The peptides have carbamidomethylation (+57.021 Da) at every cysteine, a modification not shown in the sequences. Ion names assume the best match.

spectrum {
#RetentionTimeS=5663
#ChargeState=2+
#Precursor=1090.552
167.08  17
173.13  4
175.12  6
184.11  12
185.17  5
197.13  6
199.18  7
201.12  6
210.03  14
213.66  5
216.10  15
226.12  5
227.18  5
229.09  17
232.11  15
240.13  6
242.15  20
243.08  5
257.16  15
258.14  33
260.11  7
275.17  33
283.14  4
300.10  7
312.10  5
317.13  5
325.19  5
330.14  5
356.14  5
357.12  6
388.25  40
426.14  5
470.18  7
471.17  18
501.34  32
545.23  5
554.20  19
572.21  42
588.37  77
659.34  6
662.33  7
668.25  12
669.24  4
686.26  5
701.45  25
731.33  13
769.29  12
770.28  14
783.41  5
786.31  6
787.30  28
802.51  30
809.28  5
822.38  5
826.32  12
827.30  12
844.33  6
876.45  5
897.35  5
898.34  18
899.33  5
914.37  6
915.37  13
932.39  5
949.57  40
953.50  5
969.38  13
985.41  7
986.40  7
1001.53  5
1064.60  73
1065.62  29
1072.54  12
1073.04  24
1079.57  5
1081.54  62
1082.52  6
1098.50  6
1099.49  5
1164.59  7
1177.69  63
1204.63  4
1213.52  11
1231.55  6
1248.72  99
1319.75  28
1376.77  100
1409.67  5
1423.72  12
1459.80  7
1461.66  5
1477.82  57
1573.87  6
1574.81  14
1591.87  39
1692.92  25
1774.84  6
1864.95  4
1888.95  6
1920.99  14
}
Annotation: 275.17 y2 +QK, 388.25 y3 +L, 501.34 y4 +L, 588.37 y5 +S, 701.45 y6 +L, 802.51 y7 +T, 949.57 y8 +F, 1064.60 y9 +N[Deamidated], 1177.69 y10 +L, 1248.72 y11 +A, 1319.75 y12 +A, 1376.77 y13 +G, 1477.82 y14 +T, 1591.87 y15 +N, 1692.92 y16 +T, 1920.99 y19 +GGN, 260.11 b2 +QM, 317.13 b3 +G, 932.39 b10, 1231.55 b13 +ALN[Deamidated], 257.16 y2-H2O, 258.14 y2-NH3, 1573.87 y15-H2O, 243.08 b2-NH3, 300.10 b3-NH3, 356.14 b4-H2O, 357.12 b4-NH3, 470.18 b5-H2O, 471.17 b5-NH3, 572.21 b6-NH3, 686.26 b7-NH3, 786.31 b8-H2O, 787.30 b8-NH3, 844.33 b9-NH3, 914.37 b10-H2O, 915.37 b10-NH3, 985.41 b11-H2O, 986.40 b11-NH3, 1098.50 b12-H2O, 1099.49 b12-NH3, 1213.52 b13-H2O, 1461.66 b15-H2O, 1774.84 b18-H2O, 232.11 a2, 1081.54 precursor-H2O^2+, 173.13 LS-CO internal, 199.18 LL-CO internal, 201.12 LS internal, 216.10 NT internal, 227.18 LL internal, 229.09 GGN internal, 242.15 LQ internal, 330.14 NTN internal
Leading candidate: QMGGNTNTGAALN[Deamidated]FTLSLLQK
Posterior probability: 0.99
Formula: C93H154N26O32S; Matched intensity: 74%; Bond coverage: 17 of 20; Stretches of unproven order: Q1-M2, G4-N5, Q20-K21

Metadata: The material is from Homo sapiens. Recorded for this sample: material: lung tissue; clinical group: adjacent non-malignant lung tissue; method: nanoLC-MS/MS, Q Exactive Plus, data-dependent, label-free. Protease for the digest: trypsin. Fragmentation was carried out by HCD.